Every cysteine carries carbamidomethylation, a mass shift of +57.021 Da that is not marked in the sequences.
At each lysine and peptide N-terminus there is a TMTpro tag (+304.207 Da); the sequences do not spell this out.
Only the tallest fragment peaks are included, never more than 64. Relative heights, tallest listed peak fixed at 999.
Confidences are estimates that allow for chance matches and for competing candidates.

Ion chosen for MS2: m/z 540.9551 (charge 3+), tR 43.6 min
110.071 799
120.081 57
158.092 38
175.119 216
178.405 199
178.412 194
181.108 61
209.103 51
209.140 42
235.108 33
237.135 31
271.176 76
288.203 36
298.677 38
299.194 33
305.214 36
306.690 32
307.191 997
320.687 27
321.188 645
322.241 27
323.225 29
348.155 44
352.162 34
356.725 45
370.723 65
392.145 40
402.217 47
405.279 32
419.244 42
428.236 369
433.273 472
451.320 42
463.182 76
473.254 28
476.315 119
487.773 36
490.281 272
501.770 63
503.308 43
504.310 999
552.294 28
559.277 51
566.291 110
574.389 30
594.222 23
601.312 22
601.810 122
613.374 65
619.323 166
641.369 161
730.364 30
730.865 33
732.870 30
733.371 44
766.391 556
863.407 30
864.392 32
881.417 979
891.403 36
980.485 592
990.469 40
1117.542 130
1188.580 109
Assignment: QAHVDFEAMLR, 99%
Mods: only the fixed ones; Molecular formula: C65[13C]7H114N18[15N]2O20S; Calculated mass: 1619.8415 Da; Precursor error: +1.2 ppm; Share of listed intensity explained: 79%; Bonds covered: 10 of 10; From protein: Splicing factor YJU2 (YJU2, Q9BW85); Measured neutral mass: 1619.843 Da; Order taken from the database: none
Annotated peaks:
110.07 → immonium H
120.08 → immonium F
158.09 → y1-NH3
175.12 → y1
181.11 → internal-AH-CO
209.10 → internal-AH
209.14 → internal-HV-CO
237.14 → internal-HV
271.18 → y2-NH3
288.20 → y2
305.21 → whole tag
321.19 → b3(2+)
348.16 → internal-FEA
352.16 → internal-HVD
370.72 → b4(2+)
392.15 → internal-DFE
402.22 → y3-NH3
405.28 → a1
419.24 → y3
428.24 → b5(2+)
433.27 → b1
463.18 → internal-DFEA
473.25 → y4-NH3
476.32 → a2
490.28 → y4
501.77 → b6(2+)
504.31 → b2
559.28 → y9(2+)
566.29 → b7(2+)
601.31 → y5-H2O
601.81 → b8(2+)
613.37 → a3
619.32 → y5
641.37 → b3
766.39 → y6
863.41 → y7-H2O
864.39 → y7-NH3
881.42 → y7
980.49 → y8
1117.54 → y9
1188.58 → y10

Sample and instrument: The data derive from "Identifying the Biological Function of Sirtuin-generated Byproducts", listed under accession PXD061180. The sample material stems from Homo sapiens. HCT116 NP-40 lysates treated 30 min with 1 mM metabolite or water, heated 48-58 °C, soluble fraction pooled, SP3 trypsin/LysC digestion, TMTpro labelling, basic RP fractionation (12 fractions), nanoLC-MS/MS on Orbitrap Fusion Lumos, HCD MS2. Conditions of this sample: strain: HCT116; material: cell lysate; extract: soluble fraction after 48-58 °C heat gradient; multiplexed treatments: water control, O-acetyl-ADP-ribose, ADP-ribose, nicotinamide, NAD, AMP (1 mM each). Enzyme: trypsin. Tandem mass spectra were obtained on Orbitrap Fusion Lumos by means of HCD fragmentation.